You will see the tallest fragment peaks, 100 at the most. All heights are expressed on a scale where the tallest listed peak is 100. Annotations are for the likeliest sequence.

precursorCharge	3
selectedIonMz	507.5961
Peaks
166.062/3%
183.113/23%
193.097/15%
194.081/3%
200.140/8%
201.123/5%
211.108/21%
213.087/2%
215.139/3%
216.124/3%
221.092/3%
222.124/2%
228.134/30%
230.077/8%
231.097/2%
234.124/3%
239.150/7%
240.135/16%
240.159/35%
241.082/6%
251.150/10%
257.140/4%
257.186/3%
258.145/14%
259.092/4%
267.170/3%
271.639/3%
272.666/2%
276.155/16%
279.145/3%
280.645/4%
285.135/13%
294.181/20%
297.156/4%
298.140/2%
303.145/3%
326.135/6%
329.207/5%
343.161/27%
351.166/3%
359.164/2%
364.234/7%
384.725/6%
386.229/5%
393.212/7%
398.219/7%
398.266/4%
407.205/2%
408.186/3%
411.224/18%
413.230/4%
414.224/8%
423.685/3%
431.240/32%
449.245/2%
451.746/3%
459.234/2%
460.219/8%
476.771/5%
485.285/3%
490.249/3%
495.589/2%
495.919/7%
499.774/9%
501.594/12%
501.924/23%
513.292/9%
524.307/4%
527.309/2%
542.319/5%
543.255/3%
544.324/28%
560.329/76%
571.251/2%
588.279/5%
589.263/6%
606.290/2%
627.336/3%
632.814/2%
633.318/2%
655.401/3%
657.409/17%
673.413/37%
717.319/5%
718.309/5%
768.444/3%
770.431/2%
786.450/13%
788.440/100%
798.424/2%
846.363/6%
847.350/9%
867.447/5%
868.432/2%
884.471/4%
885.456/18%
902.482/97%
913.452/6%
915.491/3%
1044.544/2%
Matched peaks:
mz,ion
294.181,y2 +FK
431.240,y3 +H
216.124,y3^2
544.324,y4 +I
272.666,y4^2
657.409,y5 +I
329.207,y5^2
786.450,y6 +E
915.491,y7 +E
1044.544,y8 +E
632.814,y10^2 +GY
606.290,b5
413.230,y3-18
768.444,y6-18
384.725,y6-18^2
449.245,y7-18^2
239.150,b2-18
240.135,b2-17
297.156,b3-17
459.234,b4-18
460.219,b4-17
588.279,b5-18
589.263,b5-17
717.319,b6-18
718.309,b6-17
359.164,b6-18^2
846.363,b7-18
847.350,b7-17
423.685,b7-18^2
501.594,precursor-18^3
501.924,precursor-17^3
364.234,int(IIH)
398.219,int(IHF)
633.318,y10^2 isotope
Match: QKGYEEEIIHFK, probability 0.99
Mods: none; Precursor error: -0.4 ppm; Explained intensity: 27%; Bond coverage: 8 of 11; From protein: DNA repair protein RAD50 (RAD50, Q92878); Taxon: Homo sapiens

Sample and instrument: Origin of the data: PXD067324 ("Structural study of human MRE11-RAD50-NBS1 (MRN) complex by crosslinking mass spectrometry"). Derived from Homo sapiens. MRN (Expi293F) with 80 bp dsDNA, ATP and ATM crosslinked with BS3, SDS-PAGE, in-gel trypsin digestion, C18 StageTips; EASY-nLC 1200 55 cm C18 column, Orbitrap Exploris 480 DDA top10, stepped HCD; xiSEARCH crosslink search. Recorded for this sample: material: purified recombinant MRN complex with ATM and DNA; strain: Expi293F (expression host); treatment: BS3 crosslinking with 80 bp dsDNA, ATP and ATM; extract: in-gel trypsin digest. Protease: trypsin. MS used: Orbitrap Exploris 480. Multiply charged fragments may be listed at their singly charged m/z, since the data were charge-deconvoluted.